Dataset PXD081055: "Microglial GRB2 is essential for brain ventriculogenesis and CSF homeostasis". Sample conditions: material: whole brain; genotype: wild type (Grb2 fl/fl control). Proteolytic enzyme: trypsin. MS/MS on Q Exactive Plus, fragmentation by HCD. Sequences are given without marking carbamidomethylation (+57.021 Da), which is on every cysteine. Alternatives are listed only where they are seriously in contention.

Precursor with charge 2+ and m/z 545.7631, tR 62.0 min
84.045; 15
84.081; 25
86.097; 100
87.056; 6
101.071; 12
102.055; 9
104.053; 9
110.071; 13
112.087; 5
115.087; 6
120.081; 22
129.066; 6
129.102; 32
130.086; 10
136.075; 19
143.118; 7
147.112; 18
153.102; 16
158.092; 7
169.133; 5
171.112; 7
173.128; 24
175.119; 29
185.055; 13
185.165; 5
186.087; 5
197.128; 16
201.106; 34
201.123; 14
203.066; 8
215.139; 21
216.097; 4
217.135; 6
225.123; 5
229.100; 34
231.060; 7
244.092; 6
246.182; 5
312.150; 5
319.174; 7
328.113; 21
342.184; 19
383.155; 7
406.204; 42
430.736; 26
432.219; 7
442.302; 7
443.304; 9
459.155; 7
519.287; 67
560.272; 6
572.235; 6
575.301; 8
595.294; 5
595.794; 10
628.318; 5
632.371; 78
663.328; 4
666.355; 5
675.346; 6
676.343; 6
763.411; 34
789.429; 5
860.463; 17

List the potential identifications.
DDPMLLSSGR (firm)

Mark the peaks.
86.097 [immonium L/I], 104.053 [immonium M], 112.087 [immonium R-NH3], 158.092 [y1-NH3], 173.128 [internal-LS-CO], 175.119 [y1], 201.106 [internal-PM-CO], 201.123 [internal-LS], 203.066 [a2], 229.100 [internal-PM], 231.060 [b2], 319.174 [y3], 328.113 [b3], 342.184 [internal-PML], 406.204 [y4], 430.736 [y8++], 459.155 [b4], 519.287 [y5], 572.235 [b5], 632.371 [y6], 763.411 [y7], 860.463 [y8]